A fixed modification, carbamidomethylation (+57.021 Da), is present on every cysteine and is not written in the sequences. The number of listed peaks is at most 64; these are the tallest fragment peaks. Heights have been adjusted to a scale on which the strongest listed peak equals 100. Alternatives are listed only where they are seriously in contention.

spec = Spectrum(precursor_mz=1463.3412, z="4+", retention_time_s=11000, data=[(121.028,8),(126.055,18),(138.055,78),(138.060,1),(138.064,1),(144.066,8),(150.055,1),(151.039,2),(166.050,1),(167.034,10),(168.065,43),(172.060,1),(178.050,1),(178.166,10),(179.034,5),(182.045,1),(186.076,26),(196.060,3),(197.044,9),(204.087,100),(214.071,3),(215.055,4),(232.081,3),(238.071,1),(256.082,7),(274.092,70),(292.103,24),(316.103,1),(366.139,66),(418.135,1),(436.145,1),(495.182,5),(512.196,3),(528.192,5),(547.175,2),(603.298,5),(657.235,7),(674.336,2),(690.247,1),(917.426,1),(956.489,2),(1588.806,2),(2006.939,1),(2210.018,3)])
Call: unknown

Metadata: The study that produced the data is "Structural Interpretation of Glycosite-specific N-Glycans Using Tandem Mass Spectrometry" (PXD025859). Sample details: organism: Mus musculus; material: brain; treatment: untreated; extract: C18 desalting, MAX then HILIC glycopeptide enrichment. Proteins were digested with trypsin. Instrument used: Orbitrap Fusion Lumos. Fragmentation used: HCD.